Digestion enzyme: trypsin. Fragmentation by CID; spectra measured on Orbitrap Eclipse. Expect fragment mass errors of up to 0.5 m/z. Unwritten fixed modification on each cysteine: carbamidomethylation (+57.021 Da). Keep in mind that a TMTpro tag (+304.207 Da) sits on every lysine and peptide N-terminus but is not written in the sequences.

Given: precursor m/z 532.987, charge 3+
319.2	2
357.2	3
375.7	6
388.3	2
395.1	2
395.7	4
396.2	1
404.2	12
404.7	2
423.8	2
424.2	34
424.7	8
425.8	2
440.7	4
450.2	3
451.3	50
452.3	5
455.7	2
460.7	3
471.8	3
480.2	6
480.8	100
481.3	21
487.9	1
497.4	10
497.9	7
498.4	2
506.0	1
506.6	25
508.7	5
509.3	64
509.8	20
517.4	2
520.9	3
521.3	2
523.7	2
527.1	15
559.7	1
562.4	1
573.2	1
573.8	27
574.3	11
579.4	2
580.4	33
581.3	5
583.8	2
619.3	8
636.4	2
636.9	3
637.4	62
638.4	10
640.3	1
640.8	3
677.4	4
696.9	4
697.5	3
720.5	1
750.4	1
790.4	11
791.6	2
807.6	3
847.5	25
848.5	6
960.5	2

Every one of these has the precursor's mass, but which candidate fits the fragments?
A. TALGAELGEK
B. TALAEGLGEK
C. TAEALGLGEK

Option C: TAEALGLGEK. Matches (b and y ions) = 9 for A, 11 for B and 13 for C.

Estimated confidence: 0.99
Identified fragments:
375.7 y4++
404.2 y5++
424.2 b6++
451.3 y1+
452.3 y1+ M+1
460.7 y6++
471.8 b7-H2O++
480.8 b7++
509.3 b8++
527.1 prec-H2O+++
573.8 b9++
580.4 y2+
581.3 y2+ M+1
619.3 y3-H2O+
637.4 y3+
638.4 y3+ M+1
677.4 b4+
790.4 b5+
791.6 b5+ M+1
807.6 y5+
847.5 b6+
848.5 b6+ M+1
960.5 b7+